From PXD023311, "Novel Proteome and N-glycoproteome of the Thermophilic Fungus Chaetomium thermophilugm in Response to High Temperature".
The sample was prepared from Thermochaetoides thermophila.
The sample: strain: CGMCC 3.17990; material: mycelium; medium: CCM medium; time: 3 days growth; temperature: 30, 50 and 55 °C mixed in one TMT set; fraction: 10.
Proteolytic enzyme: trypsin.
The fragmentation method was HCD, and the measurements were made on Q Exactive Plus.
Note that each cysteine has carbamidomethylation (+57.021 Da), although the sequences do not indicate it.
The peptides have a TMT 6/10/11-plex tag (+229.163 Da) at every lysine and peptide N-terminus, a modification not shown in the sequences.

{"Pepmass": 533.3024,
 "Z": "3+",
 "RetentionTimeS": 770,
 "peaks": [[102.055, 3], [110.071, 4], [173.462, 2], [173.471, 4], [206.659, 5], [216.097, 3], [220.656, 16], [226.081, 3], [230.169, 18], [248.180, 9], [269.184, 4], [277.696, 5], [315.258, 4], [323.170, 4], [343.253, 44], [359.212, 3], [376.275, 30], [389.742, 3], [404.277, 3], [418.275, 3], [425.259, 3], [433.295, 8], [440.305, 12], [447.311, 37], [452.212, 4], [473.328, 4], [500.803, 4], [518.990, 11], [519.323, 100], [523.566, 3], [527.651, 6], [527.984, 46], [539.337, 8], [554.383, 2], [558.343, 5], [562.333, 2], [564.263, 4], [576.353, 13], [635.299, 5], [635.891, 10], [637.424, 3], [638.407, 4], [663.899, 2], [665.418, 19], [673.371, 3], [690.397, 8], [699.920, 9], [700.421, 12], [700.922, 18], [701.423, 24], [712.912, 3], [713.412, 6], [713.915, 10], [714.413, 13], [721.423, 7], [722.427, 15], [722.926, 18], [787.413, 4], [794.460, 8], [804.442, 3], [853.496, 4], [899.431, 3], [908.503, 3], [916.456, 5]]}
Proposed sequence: LPPQENNEAK, 0.99
Elemental formula: C64[13C]8H118N16[15N]2O22 | Share of listed intensity explained: 35% | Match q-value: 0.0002 | Organism: Chaetomium thermophilum | Precursor neutral mass: 1596.885 Da | Stretches of unproven order: P3-Q4
Annotation: b1 (343.253), y2 (447.311), y1 (376.275), b4 (665.418), whole tag (230.169), y3 (576.353), b2 (440.305), y4 (690.397), b5 (794.460), y6-17 (916.456), y3-18 (558.343), y5-17 (787.413), a1 (315.258), internal-PPQ (323.170), internal-PPQE (452.212), y4-17 (673.371), y5 (804.442), b6 (908.503), a4 (637.424), imm E (102.055)